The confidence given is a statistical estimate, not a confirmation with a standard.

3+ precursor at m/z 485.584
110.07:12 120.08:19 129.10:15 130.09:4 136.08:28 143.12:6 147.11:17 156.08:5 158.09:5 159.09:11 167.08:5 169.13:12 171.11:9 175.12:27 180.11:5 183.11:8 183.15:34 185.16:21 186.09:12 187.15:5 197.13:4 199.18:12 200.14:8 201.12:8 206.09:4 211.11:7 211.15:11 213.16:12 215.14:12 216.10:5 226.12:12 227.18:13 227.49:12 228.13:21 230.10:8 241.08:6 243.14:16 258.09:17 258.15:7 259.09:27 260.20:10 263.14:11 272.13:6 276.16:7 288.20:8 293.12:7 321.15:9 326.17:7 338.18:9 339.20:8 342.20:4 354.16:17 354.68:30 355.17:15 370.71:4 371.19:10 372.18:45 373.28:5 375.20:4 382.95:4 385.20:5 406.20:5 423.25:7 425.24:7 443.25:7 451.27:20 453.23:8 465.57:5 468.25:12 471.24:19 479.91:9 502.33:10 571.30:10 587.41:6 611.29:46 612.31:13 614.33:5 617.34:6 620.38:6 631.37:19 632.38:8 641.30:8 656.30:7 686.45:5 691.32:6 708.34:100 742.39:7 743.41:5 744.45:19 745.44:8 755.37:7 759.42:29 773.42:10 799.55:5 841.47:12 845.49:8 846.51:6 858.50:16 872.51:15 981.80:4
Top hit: EELVYLPC(+57.02)IYR
How sure: 0.99
Also possible: none in contention
Cleavages seen: 8 of 10 | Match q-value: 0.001 | From protein: Methanethiol oxidase (SELENBP1, Q2KJ32) | Protein's organism: Bos taurus
Assigned peaks:
- 136.08: imm Y
- 158.09: y1-NH3
- 175.12: y1
- 241.08: b2-H2O
- 259.09: b2
- 321.15: y2-NH3
- 338.18: y2
- 342.20: internal ELV
- 354.16: b3-H2O
- 354.68: y5^2
- 372.18: b3
- 443.25: a4
- 451.27: y3
- 453.23: b4-H2O
- 471.24: b4
- 479.91: precursor-NH3^3
- 611.29: y4
- 691.32: y5-NH3
- 708.34: y5

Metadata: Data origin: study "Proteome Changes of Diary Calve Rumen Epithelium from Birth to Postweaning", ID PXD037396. The sample material stems from Bos taurus. The sample: strain: Holstein; material: rumen epithelium. Peptides were produced with trypsin as the protease. Fragmentation: HCD; instrument: Q Exactive HF.